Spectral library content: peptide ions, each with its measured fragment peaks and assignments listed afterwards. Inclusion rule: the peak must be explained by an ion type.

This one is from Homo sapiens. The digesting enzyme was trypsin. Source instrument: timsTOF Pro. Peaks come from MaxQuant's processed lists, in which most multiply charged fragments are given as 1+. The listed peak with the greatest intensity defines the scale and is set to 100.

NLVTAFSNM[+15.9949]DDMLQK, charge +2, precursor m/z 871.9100
> 228.134	17.4 <b2>
> 299.205	11.6 <a3>
> 327.201	100.0 <b3>
> 388.250	14.8 <y3>
> 410.233	38.2 <b4-H2O>
> 428.248	61.5 <b4>
> 481.271	57.4 <b5-H2O>
> 499.287	29.0 <b5>
> 519.297	17.4 <y4>
> 629.331	8.0 <b6-NH3>
> 634.323	18.0 <y5>
> 646.357	25.9 <b6>
> 658.285	9.8 <y11(2+)>
> 700.300	7.6 <y12-NH3(2+)>
> 749.346	26.8 <y6>
> 832.392	17.7 <y7-CH4SO>
> 896.391	20.6 <y7>
> 1010.427	18.8 <y8>
> 1011.438	19.0 <y8 iso1>
> 1033.465	16.4 <y9-CH4SO>
> 1097.463	97.6 <y9>
> 1244.530	79.7 <y10>
> 1315.575	27.4 <y11>
> 1352.622	16.2 <y12-CH4SO>
> 1416.624	70.4 <y12>
> 1515.680	37.3 <y13>
Confidence: 0.99